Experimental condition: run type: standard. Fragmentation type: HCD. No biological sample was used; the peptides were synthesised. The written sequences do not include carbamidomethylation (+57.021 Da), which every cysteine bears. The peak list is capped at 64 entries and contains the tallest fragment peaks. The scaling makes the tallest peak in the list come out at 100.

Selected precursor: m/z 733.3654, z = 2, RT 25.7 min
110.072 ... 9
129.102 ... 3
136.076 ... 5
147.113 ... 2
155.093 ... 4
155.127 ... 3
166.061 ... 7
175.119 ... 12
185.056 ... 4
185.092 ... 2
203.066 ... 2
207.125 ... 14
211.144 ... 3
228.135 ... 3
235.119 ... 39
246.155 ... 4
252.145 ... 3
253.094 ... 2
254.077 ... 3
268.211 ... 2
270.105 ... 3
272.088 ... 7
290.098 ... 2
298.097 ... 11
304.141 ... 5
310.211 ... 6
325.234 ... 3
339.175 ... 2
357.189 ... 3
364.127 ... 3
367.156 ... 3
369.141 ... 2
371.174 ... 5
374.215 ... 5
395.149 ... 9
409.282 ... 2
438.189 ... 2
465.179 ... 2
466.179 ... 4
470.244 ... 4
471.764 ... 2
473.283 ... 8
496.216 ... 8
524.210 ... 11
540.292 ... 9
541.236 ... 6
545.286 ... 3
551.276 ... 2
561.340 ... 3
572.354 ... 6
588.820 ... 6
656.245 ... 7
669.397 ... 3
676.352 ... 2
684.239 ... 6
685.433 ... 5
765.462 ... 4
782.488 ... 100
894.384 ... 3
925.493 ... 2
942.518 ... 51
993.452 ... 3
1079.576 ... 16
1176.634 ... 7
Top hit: DSSPHCPLVVQAR, 99%
Formula: C61H100N20O20S; Theoretical neutral mass: 1464.7143 Da; Error: +1.3 ppm; Intensity explained: 83%; Backbone bonds with an ion: 11 of 12; Precursor neutral mass: 1464.716 Da; Order taken from the database: D1-S2
Interpreted peaks: 175.119 is y1; 246.155 is y2; 374.215 is y3; 473.283 is y4; 572.354 is y5; 685.433 is y6; 782.488 is y7; 942.518 is y8; 471.764 is y8^2; 1079.576 is y9; 540.292 is y9^2; 1176.634 is y10; 588.820 is y10^2; 203.066 is b2; 290.098 is b3; 524.210 is b5; 684.239 is b6; 894.384 is b8; 993.452 is b9; 357.189 is y3-NH3; 765.462 is y7-NH3; 925.493 is y8-NH3; 185.056 is b2-H2O; 272.088 is b3-H2O; 369.141 is b4-H2O; 496.216 is a5; 656.245 is a6; 185.092 is int. SP; 207.125 is int. PH-CO; 211.144 is int. PL; 228.135 is int. VQ; 235.119 is int. PH; 298.097 is int. HC; 310.211 is int. PLV; 371.174 is int. CPL; 395.149 is int. PHC; 409.282 is int. PLVV; 470.244 is int. CPLV; 110.072 is Imm-H